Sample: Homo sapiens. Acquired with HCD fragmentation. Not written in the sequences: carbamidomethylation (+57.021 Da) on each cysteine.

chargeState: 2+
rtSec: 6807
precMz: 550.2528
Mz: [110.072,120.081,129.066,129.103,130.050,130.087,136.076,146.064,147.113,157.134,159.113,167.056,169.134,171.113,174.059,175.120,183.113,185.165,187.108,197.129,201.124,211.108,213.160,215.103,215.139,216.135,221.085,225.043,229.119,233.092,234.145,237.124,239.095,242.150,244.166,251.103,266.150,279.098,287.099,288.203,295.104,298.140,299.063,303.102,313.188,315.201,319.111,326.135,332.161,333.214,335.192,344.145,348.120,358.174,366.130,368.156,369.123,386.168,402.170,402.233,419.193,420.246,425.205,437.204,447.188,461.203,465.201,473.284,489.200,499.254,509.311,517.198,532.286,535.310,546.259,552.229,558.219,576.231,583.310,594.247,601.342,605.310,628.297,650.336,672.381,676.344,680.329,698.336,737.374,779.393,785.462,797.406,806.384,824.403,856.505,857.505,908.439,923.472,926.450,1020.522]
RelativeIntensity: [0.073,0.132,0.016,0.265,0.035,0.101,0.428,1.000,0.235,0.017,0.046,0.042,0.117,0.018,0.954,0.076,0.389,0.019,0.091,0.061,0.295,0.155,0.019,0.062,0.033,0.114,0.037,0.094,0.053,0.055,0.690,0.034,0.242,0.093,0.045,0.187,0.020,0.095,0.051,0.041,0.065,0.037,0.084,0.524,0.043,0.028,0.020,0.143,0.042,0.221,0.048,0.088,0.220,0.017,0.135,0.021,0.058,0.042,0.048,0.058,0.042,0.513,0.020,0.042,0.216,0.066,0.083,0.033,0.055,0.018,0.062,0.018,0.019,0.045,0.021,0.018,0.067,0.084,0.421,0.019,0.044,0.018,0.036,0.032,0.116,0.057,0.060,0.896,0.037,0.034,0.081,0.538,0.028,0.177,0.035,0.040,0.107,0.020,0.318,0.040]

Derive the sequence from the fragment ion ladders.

The neutral mass of the precursor (m/z 550.2528, 2+) is 1098.491 Da.

y ladder from the C-terminus, baseline water + proton = 19.018:
y1 147.113: +128.095 = K
y2 234.145: +87.032 = S
y3 333.214: +99.069 = V
y4 420.246: +87.032 = S
y5 583.310: +163.064 = Y
y6 698.336: +115.026 = D
y7 797.406: +99.070 = V
y8 926.450: +129.044 = E
Last y ion to whole peptide (MH+): 173.05 = M with the terminal +42.01

Take a proton (1.007) as the start and read the b series from the N-terminus:
b1 174.059: +173.052 = M with the terminal +42.01
b2 303.102: +129.043 = E
b3 402.170: +99.068 = V
b4 517.198: +115.028 = D

Spectrum assigned to [+42.0106]-MEVDYSVSK (calc. 1098.490 Da).

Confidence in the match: 99%
Fragment matches:
y1-H2O: 129.10
y1-NH3: 130.09
imm(Y): 136.08
a1: 146.06
y1: 147.11
internal-SV-CO: 159.11
b1: 174.06
internal-SV: 187.11
internal-EV-CO: 201.12
internal-EV-H2O: 211.11
internal-VD: 215.10
y2-H2O: 216.14
internal-EV: 229.12
internal-YS-H2O: 233.09
y2: 234.15
internal-YS: 251.10
internal-DY: 279.10
b2: 303.10
y3-H2O: 315.20
internal-EVD-H2O: 326.14
y3: 333.21
internal-EVD: 344.15
internal-DYS-H2O: 348.12
internal-DYS: 366.13
b3: 402.17
y4-H2O: 402.23
y4: 420.25
internal-YSVS: 437.20
internal-VDYS: 465.20
a4: 489.20
b4: 517.20
y5: 583.31
y6-H2O: 680.33
y6: 698.34
y7-H2O: 779.39
y7: 797.41
y8-H2O: 908.44
y8: 926.45